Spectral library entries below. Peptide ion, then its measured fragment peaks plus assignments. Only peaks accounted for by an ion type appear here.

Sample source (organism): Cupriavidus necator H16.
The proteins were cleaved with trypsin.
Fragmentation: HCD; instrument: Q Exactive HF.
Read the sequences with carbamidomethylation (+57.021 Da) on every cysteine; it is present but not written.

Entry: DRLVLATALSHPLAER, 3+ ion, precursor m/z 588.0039
> 157.13 : 69 "int(LA-CO)"
> 173.09 : 40 "int(AT)"
> 175.12 : 195 "y1"
> 183.15 : 42 "int(PL-CO)"
> 185.13 : 107 "int(LA)"
> 197.10 : 47 "int(SH-CO)"
> 201.12 : 46 "int(LS)"
> 211.14 : 42 "int(PL)"
> 225.10 : 62 "int(SH)"
> 293.17 : 97 "y5^2"
> 361.70 : 117 "y6^2"
> 375.20 : 43 "y3"
> 376.23 : 52 "b7-H2O^2"
> 385.23 : 38 "b7^2"
> 411.75 : 104 "b8-H2O^2"
> 488.28 : 59 "y4"
> 549.66 : 130 "y15^3"
> 582.00 : 53 "parent-H2O^3"
> 582.33 : 90 "parent-NH3^3"
> 585.34 : 999 "y5"
> 597.37 : 57 "b5"
> 668.41 : 67 "b6"
> 722.39 : 165 "y6"
> 751.45 : 80 "b7-H2O"
> 769.46 : 80 "b7"
> 809.43 : 242 "y7"
> 840.49 : 254 "b8"
> 922.51 : 56 "y8"
> 925.59 : 55 "a9"
> 953.58 : 125 "b9"
> 1012.62 : 58 "a10"
> 1022.60 : 136 "b10-H2O"
> 1040.61 : 299 "b10"
Confidence in the match: very strong

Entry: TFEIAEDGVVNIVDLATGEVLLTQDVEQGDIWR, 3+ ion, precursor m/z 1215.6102
> 288.12 : 96 "int(TGE)"
> 361.20 : 392 "y2"
> 458.23 : 57 "int(LTQD)"
> 472.20 : 43 "int(QDVE)"
> 474.28 : 288 "y3"
> 571.30 : 51 "y4-H2O"
> 646.33 : 428 "y5"
> 774.39 : 369 "y6"
> 903.43 : 473 "y7"
> 984.50 : 101 "y8-H2O"
> 1002.50 : 246 "y8"
> 1117.53 : 466 "y9"
> 1228.56 : 129 "y10-NH3"
> 1245.58 : 463 "y10"
> 1329.60 : 44 "y11-NH3"
> 1346.63 : 999 "y11"
> 1459.72 : 549 "y12"
> 1554.79 : 49 "y13-H2O"
> 1555.78 : 143 "y13-NH3"
> 1572.80 : 470 "y13"
> 1671.87 : 157 "y14"
> 1800.92 : 90 "y15"
> 1857.94 : 180 "y16"
> 1958.97 : 120 "y17"
> 1959.99 : 203 "y17 13C"
> 2030.01 : 113 "y18"
> 2258.14 : 52 "y20"
> 2259.13 : 95 "y20 13C"
Confidence in the match: very strong

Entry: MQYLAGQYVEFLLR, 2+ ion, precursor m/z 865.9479
> 120.08 : 85 "imm. F"
> 129.07 : 20 "int(AG)"
> 136.08 : 169 "imm. Y"
> 157.13 : 22 "int(LA-CO)"
> 175.12 : 139 "y1"
> 185.13 : 26 "int(LA)"
> 186.09 : 17 "int(GQ)"
> 201.12 : 31 "int(VE-CO)"
> 229.12 : 33 "int(VE)"
> 232.11 : 33 "a2"
> 243.08 : 146 "b2-NH3"
> 249.16 : 120 "int(YL-CO)"
> 257.12 : 25 "int(AGQ)"
> 260.11 : 999 "b2"
> 264.13 : 32 "int(QY-CO)"
> 277.15 : 115 "int(YL)"
> 288.20 : 59 "y2"
> 292.13 : 62 "int(QY)"
> 348.19 : 60 "int(YLA)"
> 395.17 : 18 "a3"
> 401.29 : 52 "y3"
> 405.21 : 63 "int(QYL)"
> 406.14 : 41 "b3-NH3"
> 423.17 : 560 "b3"
> 476.25 : 34 "int(QYLA)"
> 508.26 : 49 "a4"
> 519.22 : 18 "b4-NH3"
> 536.25 : 56 "b4"
> 548.36 : 116 "y4"
> 579.30 : 18 "a5"
> 607.29 : 32 "b5"
> 677.40 : 129 "y5"
> 776.47 : 140 "y6"
> 791.42 : 22 "y13-H2O^2"
> 791.93 : 23 "y13-H2O^2 13C"
> 939.53 : 231 "y7"
> 1050.57 : 28 "y8-NH3"
> 1067.59 : 116 "y8"
> 1107.59 : 35 "y9-NH3"
> 1124.61 : 809 "y9"
> 1178.63 : 29 "y10-NH3"
> 1195.65 : 770 "y10"
> 1308.73 : 334 "y11"
> 1471.79 : 392 "y12"
Confidence in the match: very strong

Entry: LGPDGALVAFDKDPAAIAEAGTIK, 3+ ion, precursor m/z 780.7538
> 171.11 : 212 "b2"
> 213.09 : 317 "int(PD)"
> 240.13 : 132 "int(PAA)"
> 270.11 : 266 "int(GPD)"
> 341.15 : 213 "int(PDGA)"
> 383.19 : 145 "b4"
> 418.27 : 127 "y4"
> 454.23 : 182 "int(PDGAL)"
> 483.26 : 152 "a6"
> 489.30 : 240 "y5"
> 511.25 : 245 "b6"
> 521.30 : 298 "y11^2"
> 553.30 : 176 "int(PDGALV)"
> 596.34 : 118 "a7"
> 618.35 : 215 "y6"
> 624.34 : 181 "b7"
> 689.38 : 797 "y7"
> 723.41 : 122 "b8"
> 724.05 : 153 "y22^3"
> 724.39 : 243 "y22^3 13C"
> 773.91 : 156 "y15^2"
> 802.47 : 488 "y8"
> 809.43 : 438 "y16^2"
> 858.96 : 397 "y17^2"
> 873.50 : 534 "y9"
> 915.51 : 293 "y18^2"
> 944.54 : 177 "y10"
> 1037.05 : 214 "y21^2"
> 1041.60 : 999 "y11"
> 1085.57 : 158 "y22^2"
> 1086.08 : 273 "y22^2 13C"
> 1114.09 : 284 "y23^2"
> 1114.59 : 436 "y23^2 13C"
> 1156.62 : 395 "y12"
> 1299.66 : 125 "b13"
Confidence in the match: very strong